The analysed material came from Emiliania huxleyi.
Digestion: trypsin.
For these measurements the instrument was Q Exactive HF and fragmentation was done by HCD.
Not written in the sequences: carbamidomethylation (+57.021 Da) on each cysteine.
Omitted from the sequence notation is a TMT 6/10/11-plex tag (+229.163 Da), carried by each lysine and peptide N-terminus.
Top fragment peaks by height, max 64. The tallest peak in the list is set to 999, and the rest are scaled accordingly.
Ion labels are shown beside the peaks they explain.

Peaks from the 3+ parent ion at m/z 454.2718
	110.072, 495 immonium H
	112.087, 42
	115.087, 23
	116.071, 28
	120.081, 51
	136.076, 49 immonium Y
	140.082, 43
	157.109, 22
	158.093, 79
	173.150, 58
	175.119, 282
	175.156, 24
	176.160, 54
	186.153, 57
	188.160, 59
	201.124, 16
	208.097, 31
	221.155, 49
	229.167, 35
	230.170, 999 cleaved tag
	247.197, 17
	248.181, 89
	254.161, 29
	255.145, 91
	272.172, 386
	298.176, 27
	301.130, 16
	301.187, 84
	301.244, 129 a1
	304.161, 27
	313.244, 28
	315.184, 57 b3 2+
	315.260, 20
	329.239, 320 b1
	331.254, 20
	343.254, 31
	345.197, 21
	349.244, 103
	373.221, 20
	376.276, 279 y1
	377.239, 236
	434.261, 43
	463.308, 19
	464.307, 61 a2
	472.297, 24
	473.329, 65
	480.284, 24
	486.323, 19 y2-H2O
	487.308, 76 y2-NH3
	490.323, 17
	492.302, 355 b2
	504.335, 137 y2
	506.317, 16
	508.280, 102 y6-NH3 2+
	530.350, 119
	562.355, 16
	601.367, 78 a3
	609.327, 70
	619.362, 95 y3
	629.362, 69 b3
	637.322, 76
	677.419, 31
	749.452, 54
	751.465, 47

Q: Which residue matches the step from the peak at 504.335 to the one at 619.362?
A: The residue matching the gap of 115.027 is aspartate (D), residue mass 115.027.

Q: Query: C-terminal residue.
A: Lysine, K.

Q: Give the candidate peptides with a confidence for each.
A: VYHIDQK
Confidence: very high
Alternative assignments: none

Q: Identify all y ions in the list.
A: y1, y2 and y3.

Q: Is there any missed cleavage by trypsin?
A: No, none.

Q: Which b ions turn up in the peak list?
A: b1, b2 and b3.